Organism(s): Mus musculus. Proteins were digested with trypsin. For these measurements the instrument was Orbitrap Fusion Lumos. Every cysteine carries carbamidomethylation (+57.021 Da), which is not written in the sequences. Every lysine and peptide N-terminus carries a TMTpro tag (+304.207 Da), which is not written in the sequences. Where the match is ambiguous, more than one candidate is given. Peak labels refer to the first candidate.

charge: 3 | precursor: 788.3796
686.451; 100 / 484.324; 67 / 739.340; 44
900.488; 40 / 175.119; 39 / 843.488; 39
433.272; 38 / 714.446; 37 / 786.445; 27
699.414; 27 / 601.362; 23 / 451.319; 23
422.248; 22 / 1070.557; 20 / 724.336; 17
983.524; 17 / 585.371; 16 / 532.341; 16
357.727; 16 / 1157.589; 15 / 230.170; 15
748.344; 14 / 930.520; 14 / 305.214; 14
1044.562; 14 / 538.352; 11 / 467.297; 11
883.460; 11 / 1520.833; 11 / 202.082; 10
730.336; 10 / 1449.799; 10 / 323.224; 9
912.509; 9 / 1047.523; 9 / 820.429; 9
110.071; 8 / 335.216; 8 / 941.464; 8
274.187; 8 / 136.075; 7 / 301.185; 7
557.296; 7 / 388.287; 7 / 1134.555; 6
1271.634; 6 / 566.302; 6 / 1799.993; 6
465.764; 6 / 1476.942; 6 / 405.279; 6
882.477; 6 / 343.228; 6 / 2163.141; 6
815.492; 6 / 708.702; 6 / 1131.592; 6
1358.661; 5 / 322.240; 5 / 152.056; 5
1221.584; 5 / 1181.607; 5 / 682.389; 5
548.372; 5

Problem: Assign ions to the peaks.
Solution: [(175.119, "y1"), (274.187, "y2"), (484.324, "y4"), (585.371, "y5"), (699.414, "y6"), (786.445, "y7"), (900.488, "y8"), (1047.523, "y9"), (1134.555, "y10"), (1221.584, "y11"), (433.272, "b1"), (532.341, "b2"), (941.464, "b5"), (467.297, "y4-NH3"), (682.389, "y6-NH3"), (882.477, "y8-H2O"), (883.460, "y8-NH3"), (983.524, "y9-CH4SO"), (1070.557, "y10-CH4SO"), (1157.589, "y11-CH4SO"), (1271.634, "y12-CH4SO"), (1358.661, "y13-CH4SO"), (601.362, "b3-H3PO4"), (714.446, "b4-H3PO4"), (843.488, "b5-H3PO4"), (930.520, "b6-H3PO4"), (1044.562, "b7-H3PO4"), (1131.592, "b8-H3PO4"), (405.279, "a1"), (202.082, "internal SN"), (305.214, "tag ion")]

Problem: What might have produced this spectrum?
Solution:
  QVS[Phospho]LESNSSM[Oxidation]NSNTPLVR - 0.99

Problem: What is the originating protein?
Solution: Fibroblast growth factor receptor 3 (Fgfr3, Q61851), residues 416 to 433.

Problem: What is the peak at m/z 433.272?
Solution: m/z: 433.272 | Ion: b1 | Description: the first residue (Q), charge 1+

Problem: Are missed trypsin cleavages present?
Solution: The peptide contains none.

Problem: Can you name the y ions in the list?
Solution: y1, y2, y4, y5, y6, y7, y8, y9, y10 and y11.